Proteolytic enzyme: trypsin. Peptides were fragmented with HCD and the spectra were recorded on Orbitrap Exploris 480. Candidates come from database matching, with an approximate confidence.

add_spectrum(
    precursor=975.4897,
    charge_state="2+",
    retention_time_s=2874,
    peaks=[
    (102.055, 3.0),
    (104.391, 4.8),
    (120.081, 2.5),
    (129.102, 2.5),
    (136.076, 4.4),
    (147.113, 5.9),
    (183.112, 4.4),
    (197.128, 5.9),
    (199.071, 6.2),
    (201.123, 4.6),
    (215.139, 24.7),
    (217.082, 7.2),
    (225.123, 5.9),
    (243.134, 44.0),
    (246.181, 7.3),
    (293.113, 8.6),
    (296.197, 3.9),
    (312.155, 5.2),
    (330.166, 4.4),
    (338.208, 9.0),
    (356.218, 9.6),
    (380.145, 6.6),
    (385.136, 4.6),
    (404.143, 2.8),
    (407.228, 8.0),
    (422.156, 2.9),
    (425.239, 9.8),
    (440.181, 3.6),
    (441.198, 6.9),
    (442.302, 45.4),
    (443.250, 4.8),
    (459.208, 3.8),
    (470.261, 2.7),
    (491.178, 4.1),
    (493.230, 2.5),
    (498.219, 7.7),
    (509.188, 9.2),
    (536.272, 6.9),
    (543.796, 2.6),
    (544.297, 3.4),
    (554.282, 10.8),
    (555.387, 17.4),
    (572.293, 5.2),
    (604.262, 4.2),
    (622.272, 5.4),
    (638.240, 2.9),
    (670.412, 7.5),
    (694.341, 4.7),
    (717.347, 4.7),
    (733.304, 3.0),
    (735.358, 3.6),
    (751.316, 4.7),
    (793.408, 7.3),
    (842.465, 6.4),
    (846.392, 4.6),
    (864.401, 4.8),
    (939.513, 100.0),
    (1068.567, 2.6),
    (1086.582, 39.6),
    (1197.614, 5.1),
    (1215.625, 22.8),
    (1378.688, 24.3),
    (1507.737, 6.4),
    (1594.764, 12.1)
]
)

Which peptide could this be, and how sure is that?
ELLSEYEFPGDDLPVVK
How sure: secure

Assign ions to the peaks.
y9+ at 939.513, y4+ at 442.302, b2+ at 243.134, y10+ at 1086.582, a2+ at 215.139, y12+ at 1378.688, y11+ at 1215.625, y5+ at 555.387, y14+ at 1594.764, b5-H2O+ at 554.282, b4-H2O+ at 425.239, b3+ at 356.218, internal SEYE at 509.188, b3-H2O+ at 338.208, internal EY at 293.113, internal PGDDL at 498.219, y6+ at 670.412, y2+ at 246.181, internal SE at 217.082, internal DDLP at 441.198, internal SEY at 380.145, y8+ at 842.465, y13+ at 1507.737, internal SE-H2O at 199.071, internal PV at 197.128, y1+ at 147.113, b2-H2O+ at 225.123, b5+ at 572.293, internal LSE-H2O at 312.155, y11-H2O+ at 1197.614, b7+ at 864.401, b4+ at 443.250, b6-H2O+ at 717.347, b7-H2O+ at 846.392, internal PGDD at 385.136, internal LS at 201.123, immonium Y at 136.076, internal LS-H2O at 183.112, internal LSE at 330.166, internal PVV at 296.197, b6+ at 735.358, internal YEF at 440.181, a5+ at 544.297, a1+ at 102.055, internal EYE at 422.156, internal EYE-H2O at 404.143, y9++ at 470.261, y10-H2O+ at 1068.567, y10++ at 543.796, y1-H2O+ at 129.102, immonium F at 120.081, internal LSEY at 493.230